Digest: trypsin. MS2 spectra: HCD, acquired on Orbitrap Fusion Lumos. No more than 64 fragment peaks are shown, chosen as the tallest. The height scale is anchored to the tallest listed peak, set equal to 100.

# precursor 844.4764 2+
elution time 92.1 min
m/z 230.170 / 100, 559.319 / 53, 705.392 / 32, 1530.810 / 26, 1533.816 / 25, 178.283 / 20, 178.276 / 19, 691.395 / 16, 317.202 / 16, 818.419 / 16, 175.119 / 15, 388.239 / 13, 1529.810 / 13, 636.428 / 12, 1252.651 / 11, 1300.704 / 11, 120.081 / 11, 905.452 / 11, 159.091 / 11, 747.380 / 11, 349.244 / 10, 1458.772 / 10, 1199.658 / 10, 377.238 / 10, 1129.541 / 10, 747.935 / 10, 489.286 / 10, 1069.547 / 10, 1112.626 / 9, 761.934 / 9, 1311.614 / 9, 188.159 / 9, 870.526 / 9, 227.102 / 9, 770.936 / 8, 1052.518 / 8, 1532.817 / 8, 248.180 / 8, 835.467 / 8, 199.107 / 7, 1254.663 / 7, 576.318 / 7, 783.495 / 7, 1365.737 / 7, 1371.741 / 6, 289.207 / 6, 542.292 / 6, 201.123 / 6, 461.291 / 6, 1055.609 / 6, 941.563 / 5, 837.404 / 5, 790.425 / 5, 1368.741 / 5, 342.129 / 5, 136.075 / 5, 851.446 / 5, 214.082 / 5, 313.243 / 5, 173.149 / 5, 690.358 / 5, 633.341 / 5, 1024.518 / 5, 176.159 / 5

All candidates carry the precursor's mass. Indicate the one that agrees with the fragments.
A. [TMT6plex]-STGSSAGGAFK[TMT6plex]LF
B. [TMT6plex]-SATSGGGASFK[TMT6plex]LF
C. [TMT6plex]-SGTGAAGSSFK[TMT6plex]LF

B: [TMT6plex]-SATSGGGASFK[TMT6plex]LF.

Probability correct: 99%
What each peak is:
636.428 → y3
783.495 → y4
870.526 → y5
941.563 → y6
1055.609 → y8
1112.626 → y9
1199.658 → y10
1300.704 → y11
1371.741 → y12
317.202 → b1
388.239 → b2
489.286 → b3
576.318 → b4
633.341 → b5
690.358 → b6
747.380 → b7
818.419 → b8
905.452 → b9
1052.518 → b10
705.392 → b11(2+)
761.934 → b12(2+)
289.207 → a1
461.291 → a3
790.425 → a8
1024.518 → a10
835.467 → precursor-H2O(2+)
120.081 → F immonium
230.170 → cleaved tag